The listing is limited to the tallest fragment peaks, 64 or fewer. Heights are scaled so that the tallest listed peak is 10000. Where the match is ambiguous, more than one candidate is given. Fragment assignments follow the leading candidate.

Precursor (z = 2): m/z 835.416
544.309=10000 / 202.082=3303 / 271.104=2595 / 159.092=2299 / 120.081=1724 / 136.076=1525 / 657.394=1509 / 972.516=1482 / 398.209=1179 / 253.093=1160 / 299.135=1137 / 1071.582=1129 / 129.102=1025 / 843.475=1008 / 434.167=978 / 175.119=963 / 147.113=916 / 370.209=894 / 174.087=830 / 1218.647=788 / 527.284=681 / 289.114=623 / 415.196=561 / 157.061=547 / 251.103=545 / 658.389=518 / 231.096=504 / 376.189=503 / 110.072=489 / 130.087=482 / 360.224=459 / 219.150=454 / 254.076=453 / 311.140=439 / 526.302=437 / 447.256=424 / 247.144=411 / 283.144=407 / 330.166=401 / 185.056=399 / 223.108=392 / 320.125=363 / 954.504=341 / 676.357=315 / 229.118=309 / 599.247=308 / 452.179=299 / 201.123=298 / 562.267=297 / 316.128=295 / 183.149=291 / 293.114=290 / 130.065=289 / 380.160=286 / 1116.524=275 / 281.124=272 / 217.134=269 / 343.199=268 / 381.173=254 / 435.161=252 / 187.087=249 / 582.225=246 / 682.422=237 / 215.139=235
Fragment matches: [(147.113, "y1"), (360.224, "y3"), (447.256, "y4"), (544.309, "y5"), (657.394, "y6"), (843.475, "y7"), (972.516, "y8"), (1071.582, "y9"), (1218.647, "y10"), (202.082, "b2"), (289.114, "b3"), (452.179, "b4"), (599.247, "b5"), (129.102, "y1-H2O"), (130.087, "y1-NH3"), (343.199, "y3-NH3"), (526.302, "y5-H2O"), (527.284, "y5-NH3"), (954.504, "y8-H2O"), (185.056, "b2-NH3"), (271.104, "b3-H2O"), (434.167, "b4-H2O"), (582.225, "b5-NH3"), (174.087, "a2"), (201.123, "internal VE-CO"), (219.150, "internal FV-CO"), (223.108, "internal SY-CO"), (229.118, "internal VE"), (247.144, "internal FV"), (251.103, "internal SY"), (281.124, "internal PSN-H2O"), (283.144, "internal YF-CO"), (299.135, "internal PSN"), (311.140, "internal YF"), (316.128, "internal EW"), (376.189, "internal FVE"), (415.196, "internal VEW"), (562.267, "internal FVEW"), (120.081, "F immonium"), (136.076, "Y immonium"), (159.092, "W immonium")]
Best hit: NSSYFVEWIPSNVK 99%
Formula: C78H112N18O23; Bond coverage: 11 of 13; Neutral mass: 1668.817 Da

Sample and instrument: Protease used: trypsin. The instrument used was Q Exactive.